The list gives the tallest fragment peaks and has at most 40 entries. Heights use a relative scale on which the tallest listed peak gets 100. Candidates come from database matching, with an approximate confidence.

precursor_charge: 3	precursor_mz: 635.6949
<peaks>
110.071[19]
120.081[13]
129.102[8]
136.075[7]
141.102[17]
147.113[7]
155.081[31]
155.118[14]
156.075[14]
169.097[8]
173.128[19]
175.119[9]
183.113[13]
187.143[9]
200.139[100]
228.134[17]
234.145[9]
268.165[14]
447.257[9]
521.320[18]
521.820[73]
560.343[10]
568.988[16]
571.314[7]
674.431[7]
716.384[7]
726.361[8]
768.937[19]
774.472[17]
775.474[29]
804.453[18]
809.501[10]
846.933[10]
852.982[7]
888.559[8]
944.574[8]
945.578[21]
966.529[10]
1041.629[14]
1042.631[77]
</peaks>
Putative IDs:
1. SLPAGSLISLHIYALH[+57.0215]R | very weak
Observed mass: 1904.063 Da
Assignments: {"imm. H": 110.071, "a_2": 173.128, "b_15(2+)": 768.937, "y_14(2+)": 804.453, "y_15(3+)": 568.988, "b_2-H2O": 183.113, "y_7": 966.529, "y_1": 175.119, "y_5": 716.384, "imm. Y": 136.075, "y_15(2+)": 852.982}

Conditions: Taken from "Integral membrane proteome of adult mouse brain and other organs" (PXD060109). Sample origin: Mus musculus. Sample conditions: genotype: wild type; material: lung; extract: integral membrane fraction (carbonate-extracted); time: adult. Peptides were produced with trypsin as the protease.